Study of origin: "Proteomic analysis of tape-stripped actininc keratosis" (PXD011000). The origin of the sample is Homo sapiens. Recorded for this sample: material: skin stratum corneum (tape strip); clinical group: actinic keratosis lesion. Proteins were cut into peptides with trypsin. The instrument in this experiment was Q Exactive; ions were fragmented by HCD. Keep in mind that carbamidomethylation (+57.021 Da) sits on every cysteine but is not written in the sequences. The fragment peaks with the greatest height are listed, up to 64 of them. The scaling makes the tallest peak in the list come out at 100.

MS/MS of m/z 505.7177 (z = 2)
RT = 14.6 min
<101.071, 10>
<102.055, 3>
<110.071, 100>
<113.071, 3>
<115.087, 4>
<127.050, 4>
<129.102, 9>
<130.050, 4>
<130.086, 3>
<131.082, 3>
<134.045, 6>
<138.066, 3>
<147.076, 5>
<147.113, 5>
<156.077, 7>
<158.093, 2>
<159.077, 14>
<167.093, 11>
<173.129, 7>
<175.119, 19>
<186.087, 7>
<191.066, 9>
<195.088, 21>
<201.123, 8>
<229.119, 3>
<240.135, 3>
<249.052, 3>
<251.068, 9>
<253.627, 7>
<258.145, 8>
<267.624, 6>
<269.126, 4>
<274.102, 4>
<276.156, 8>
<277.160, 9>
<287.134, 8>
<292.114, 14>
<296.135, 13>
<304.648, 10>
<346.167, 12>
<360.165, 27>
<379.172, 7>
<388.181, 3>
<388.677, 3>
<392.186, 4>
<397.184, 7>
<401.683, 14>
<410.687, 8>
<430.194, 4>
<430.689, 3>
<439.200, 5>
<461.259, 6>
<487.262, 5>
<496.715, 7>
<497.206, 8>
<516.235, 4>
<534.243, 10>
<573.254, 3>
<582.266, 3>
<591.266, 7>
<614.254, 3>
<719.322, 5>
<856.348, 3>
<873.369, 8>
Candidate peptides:
- HGTTHGQTGD, 0.99
Elemental formula: C39H59N15O17
Theoretical neutral mass: 1009.4213 Da
Precursor error: -0.5 ppm
Backbone bonds with an ion: 9 of 9
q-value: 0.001
Protein match: Filaggrin-2 (FLG2, Q5D862)
Organism: Homo sapiens
Neutral mass: 1009.421 Da
Cleavage: one end was not made by the enzyme
Assigned peaks:
m/z 110.071: imm. H
m/z 360.165: b7++
m/z 195.088: b2
m/z 401.683: b8-H2O++
m/z 292.114: y3
m/z 159.077: int(GT)
m/z 296.135: b3
m/z 167.093: a2
m/z 101.071: imm. Q
m/z 534.243: b5
m/z 191.066: y2
m/z 287.134: int(GQT)
m/z 873.369: y9
m/z 410.687: b8++
m/z 497.206: parent-NH3++
m/z 496.715: parent-H2O++
m/z 591.266: b6
m/z 186.087: int(GQ)
m/z 397.184: b4
m/z 379.172: b4-H2O
m/z 267.624: b5++
m/z 134.045: y1
m/z 439.200: b9++
m/z 719.322: b7
m/z 516.235: b5-H2O
m/z 430.194: b9-H2O++
m/z 274.102: y3-H2O
m/z 269.126: int(GQT-H2O)
m/z 573.254: b6-H2O
m/z 131.082: int(GT-CO)
m/z 614.254: y6
m/z 856.348: y9-NH3
m/z 430.689: b9-NH3++
m/z 158.093: int(GQ-CO)